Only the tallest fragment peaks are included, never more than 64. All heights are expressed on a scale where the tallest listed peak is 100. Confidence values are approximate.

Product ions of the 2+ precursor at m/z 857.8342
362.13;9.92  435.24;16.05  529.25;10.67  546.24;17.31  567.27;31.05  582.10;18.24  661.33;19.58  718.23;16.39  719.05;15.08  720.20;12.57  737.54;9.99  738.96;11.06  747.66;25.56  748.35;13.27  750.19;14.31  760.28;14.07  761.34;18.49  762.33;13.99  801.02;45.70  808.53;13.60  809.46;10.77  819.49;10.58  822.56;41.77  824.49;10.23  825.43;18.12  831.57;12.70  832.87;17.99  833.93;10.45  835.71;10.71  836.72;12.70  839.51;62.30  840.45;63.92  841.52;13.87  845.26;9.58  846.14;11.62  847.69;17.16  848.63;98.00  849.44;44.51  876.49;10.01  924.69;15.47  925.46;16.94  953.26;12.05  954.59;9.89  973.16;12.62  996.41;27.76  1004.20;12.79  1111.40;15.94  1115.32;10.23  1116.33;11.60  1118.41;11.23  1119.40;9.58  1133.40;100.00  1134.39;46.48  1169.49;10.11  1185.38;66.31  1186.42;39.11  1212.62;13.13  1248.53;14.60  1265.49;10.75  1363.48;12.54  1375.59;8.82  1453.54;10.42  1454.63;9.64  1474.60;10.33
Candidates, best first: {"GYMDDPC(+57.02)NTDNAWR": 0.99}
Modifications: carbamidomethylation on C7
Calculated monoisotopic mass: 1713.6512 Da
Precursor error: +1.6 ppm
Matched intensity: 36%
Backbone bonds with an ion: 7 of 13
Order not fixed by the main ion series: G1-M3, P6-C7, N11-R14
Fragment annotation:
529.25	y4-NH3
546.24	y4
567.27	y9 2+
582.10	b5
661.33	y5
839.51	b7
848.63	p-H2O 2+
876.49	y7
953.26	b8
1116.33	y9-NH3
1133.40	y9
1134.39	y9 M+1
1169.49	b10
1248.53	y10
1265.49	b11-H2O
1363.48	y11

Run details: Sample source (organism): Magallana gigas. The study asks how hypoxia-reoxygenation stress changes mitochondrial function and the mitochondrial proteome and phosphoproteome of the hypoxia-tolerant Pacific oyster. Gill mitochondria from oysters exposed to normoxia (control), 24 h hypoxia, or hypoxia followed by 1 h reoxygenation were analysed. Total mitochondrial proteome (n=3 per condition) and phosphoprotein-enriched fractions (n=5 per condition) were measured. Conditions of this sample: material: gill mitochondria; extract: phosphoprotein-enriched mitochondrial proteins. Protein digestion was performed with trypsin. Low-resolution MS/MS; allow 0.5 m/z on fragment masses.